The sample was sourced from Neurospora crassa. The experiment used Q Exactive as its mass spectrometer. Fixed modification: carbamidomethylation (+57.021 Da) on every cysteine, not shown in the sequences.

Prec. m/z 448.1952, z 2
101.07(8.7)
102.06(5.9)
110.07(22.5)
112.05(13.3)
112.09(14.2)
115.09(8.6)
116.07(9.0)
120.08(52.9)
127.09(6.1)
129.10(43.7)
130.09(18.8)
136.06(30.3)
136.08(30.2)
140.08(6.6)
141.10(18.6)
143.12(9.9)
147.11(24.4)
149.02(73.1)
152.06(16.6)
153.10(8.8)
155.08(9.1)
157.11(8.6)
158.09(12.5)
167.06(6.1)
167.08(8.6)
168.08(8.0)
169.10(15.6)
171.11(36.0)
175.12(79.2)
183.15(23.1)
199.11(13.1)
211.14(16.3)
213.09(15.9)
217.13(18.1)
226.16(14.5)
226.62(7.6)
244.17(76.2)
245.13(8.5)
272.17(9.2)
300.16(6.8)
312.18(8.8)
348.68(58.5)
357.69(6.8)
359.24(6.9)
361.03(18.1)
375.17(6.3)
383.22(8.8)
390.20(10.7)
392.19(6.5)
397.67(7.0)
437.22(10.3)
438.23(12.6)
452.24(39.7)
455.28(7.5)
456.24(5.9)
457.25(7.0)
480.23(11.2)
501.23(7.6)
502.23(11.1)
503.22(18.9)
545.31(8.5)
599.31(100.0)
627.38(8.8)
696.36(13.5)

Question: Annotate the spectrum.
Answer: 175.12: y1 | 312.18: y2 | 383.22: y3 | 397.67: y6 2+ | 199.11: b2 | 157.11: y1-H2O | 158.09: y1-NH3 | 452.24: y4-H3PO4 | 226.62: y4-H3PO4 2+ | 599.31: y5-H3PO4 | 300.16: y5-H3PO4 2+ | 696.36: y6-H3PO4 | 348.68: y6-H3PO4 2+ | 171.11: a2 | 110.07: immonium H | 112.09: immonium R-NH3 | 120.08: immonium F

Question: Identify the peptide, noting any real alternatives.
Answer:
#1 TPFS[+79.9663]AHR - very strong